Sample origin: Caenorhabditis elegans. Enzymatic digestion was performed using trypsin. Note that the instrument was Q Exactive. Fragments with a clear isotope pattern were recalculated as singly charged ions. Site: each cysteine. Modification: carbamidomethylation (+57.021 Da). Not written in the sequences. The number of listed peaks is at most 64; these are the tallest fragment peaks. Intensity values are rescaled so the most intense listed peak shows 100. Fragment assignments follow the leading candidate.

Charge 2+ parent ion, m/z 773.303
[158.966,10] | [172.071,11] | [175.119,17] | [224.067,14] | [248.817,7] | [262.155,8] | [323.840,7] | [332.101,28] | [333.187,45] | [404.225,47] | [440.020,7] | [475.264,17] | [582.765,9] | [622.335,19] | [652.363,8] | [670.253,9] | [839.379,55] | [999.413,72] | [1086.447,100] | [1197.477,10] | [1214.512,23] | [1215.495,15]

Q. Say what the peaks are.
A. {"175.119": "y1", "333.187": "y3", "404.225": "y4", "475.264": "y5", "622.335": "y6", "839.379": "y8", "999.413": "y9", "1086.447": "y10", "1214.512": "y11", "172.071": "b2", "332.101": "b3", "1197.477": "y11-NH3"}

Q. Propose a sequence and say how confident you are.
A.
  GNCQSCGCFAAGTR | 99%